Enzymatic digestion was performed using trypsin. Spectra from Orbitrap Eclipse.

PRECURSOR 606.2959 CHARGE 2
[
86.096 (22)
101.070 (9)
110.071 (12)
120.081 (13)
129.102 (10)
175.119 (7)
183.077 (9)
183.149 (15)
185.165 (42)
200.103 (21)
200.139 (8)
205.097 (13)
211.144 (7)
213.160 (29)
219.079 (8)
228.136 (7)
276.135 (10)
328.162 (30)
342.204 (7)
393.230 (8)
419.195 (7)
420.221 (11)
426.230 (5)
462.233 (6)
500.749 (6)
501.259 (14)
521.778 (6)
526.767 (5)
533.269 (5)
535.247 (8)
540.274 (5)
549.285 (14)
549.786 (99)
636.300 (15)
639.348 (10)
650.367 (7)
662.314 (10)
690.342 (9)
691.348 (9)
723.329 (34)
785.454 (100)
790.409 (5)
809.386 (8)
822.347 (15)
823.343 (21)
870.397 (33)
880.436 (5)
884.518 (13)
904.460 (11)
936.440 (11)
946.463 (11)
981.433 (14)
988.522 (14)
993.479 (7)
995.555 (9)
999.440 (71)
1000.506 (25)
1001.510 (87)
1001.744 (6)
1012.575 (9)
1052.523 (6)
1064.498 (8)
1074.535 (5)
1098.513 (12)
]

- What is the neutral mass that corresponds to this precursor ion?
  The calculation (m/z − 1.00728) × 2 returns 1210.577 Da.

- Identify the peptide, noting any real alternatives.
  * IVEFSTDTSGR [fairly high]

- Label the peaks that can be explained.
  175.119: y1
420.221: y4
535.247: y5
636.300: y6
723.329: y7
870.397: y8
999.440: y9
1098.513: y10
213.160: b2
342.204: b3
981.433: y9-H2O
185.165: a2
86.096: imm. L/I
120.081: imm. F

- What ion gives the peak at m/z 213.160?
  mz=213.160; ion=b2; description=the first 2 residues (IV), charge 1+